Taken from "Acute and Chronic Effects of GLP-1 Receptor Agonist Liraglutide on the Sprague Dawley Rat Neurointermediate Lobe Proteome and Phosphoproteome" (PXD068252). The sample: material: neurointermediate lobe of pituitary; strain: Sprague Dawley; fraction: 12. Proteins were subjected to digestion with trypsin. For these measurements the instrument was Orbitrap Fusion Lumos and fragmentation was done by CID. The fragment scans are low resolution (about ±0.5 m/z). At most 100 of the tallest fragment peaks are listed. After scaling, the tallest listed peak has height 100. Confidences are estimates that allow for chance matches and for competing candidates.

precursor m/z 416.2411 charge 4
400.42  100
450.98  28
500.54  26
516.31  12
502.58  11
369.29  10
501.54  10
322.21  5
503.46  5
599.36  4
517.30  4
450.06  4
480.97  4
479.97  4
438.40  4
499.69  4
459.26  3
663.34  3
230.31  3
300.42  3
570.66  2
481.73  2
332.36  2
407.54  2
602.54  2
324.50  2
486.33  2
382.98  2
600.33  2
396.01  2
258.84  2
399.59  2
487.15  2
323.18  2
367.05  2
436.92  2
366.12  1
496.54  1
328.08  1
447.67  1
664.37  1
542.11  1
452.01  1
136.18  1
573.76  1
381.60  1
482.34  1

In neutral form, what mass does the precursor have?
Result 1660.935 Da; calc: (m/z − 1.00728) × 4.

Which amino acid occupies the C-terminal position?
That is arginine (R).

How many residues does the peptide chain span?
It has 8 residues.

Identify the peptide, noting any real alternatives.
(tmtpro)-K(tmtpro)YVM(ox)GHFR [99%]

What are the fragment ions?
y3²⁺ 230.31 | y2 322.21 | y5²⁺ 332.36 | b1²⁺ 369.29 | b2²⁺ 450.98 | y3 459.26 | b3²⁺ 500.54 | y4 516.31 | y4 13C 517.30 | y5 663.34 | y5 13C 664.37

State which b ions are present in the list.
b1, b2 and b3.

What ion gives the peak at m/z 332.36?
The ion y5²⁺ accounts for m/z 332.36: the last 5 residues (MGHFR), charge 2+.

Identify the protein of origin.
Pro-opiomelanocortin (Pomc, P01194), residues 76 to 83.